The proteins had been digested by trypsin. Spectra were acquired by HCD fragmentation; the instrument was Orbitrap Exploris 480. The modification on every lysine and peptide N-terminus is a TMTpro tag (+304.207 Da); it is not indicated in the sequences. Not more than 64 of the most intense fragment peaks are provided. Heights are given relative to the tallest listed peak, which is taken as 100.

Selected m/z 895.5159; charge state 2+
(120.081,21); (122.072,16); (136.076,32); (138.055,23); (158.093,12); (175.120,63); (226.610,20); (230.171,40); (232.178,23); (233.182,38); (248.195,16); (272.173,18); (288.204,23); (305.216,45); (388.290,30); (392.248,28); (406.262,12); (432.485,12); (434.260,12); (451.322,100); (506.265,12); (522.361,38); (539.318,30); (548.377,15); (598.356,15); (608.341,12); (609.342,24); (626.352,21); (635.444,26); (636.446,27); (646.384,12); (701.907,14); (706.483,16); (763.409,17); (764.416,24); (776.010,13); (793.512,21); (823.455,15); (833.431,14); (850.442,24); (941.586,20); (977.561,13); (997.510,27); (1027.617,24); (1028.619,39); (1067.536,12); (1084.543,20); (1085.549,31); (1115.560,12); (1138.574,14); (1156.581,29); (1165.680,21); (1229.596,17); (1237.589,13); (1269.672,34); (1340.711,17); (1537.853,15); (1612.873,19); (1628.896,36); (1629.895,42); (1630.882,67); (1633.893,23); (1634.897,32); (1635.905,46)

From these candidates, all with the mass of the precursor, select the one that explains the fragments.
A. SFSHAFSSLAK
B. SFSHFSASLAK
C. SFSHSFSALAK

It is C, SFSHSFSALAK.

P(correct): 0.99
Fragment annotation:
120.08  imm. F
305.22  tag ion
392.25  b1+
451.32  y1+
522.36  y2+
539.32  b2+
598.36  a3+
608.34  b3-H2O+
626.35  b3+
635.44  y3+
706.48  y4+
763.41  b4+
793.51  y5+
850.44  b5+
997.51  b6+
1027.62  y7+
1084.54  b7+